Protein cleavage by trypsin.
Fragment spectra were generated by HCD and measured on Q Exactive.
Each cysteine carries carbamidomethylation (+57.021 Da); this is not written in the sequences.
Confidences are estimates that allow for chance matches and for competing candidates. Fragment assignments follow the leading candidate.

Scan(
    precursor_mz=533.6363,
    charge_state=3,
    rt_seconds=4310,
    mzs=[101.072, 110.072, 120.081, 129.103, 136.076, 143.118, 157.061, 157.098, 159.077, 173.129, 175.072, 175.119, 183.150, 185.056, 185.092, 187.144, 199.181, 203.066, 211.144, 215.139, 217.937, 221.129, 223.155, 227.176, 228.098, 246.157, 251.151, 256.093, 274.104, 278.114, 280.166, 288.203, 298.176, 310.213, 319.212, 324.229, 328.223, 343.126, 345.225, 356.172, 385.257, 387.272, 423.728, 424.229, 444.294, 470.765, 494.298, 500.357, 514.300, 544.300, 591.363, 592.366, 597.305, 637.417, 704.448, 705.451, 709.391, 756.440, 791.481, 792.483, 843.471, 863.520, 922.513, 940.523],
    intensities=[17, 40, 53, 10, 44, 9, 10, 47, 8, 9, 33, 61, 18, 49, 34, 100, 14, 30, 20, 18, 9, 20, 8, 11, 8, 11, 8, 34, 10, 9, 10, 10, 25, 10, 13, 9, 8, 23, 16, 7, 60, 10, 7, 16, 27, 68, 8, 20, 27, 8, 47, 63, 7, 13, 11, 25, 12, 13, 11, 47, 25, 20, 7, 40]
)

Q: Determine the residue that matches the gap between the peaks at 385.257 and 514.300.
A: They sit 129.043 apart, and that matches glutamate (E) (residue mass 129.043).

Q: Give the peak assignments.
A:
F immonium 120.081
a2 157.098
y1 175.119
b2 185.092
b3-H2O 280.166
y2 288.203
b3 298.176
int LLT-H2O 310.213
int PLL 324.229
int LLT 328.223
y3 385.257
y7 2+ 470.765
b5-H2O 494.298
y4 514.300
y8 2+ 544.300
b8 843.471
y7-H2O 922.513
y7 940.523

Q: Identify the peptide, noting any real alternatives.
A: {"SPLLTFPSK[GG]EPLR": "firm"}